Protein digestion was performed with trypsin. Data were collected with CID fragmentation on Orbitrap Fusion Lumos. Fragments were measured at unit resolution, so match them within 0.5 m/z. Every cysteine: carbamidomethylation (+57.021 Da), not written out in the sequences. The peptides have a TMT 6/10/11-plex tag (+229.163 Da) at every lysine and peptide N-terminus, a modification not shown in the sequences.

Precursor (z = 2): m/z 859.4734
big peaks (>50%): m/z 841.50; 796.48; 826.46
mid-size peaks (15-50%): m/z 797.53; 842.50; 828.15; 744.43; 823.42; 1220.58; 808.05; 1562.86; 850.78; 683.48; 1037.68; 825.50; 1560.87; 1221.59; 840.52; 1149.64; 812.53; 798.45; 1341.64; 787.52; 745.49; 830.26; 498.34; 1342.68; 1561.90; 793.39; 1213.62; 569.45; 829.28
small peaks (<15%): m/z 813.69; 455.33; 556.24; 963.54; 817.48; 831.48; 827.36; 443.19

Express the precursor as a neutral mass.
1716.932 Da [(m/z − 1.00728) × 2].

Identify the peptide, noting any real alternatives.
{"FGAGACLGWAPLLR": 0.99}

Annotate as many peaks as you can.
498.34 -> y4, 569.45 -> y5, 793.39 -> b6, 812.53 -> y7, 850.78 -> prec-H2O²⁺, 963.54 -> b8, 1149.64 -> b9, 1213.62 -> y11, 1220.58 -> b10, 1221.59 -> b10 iso1, 1341.64 -> y13, 1342.68 -> y13 iso1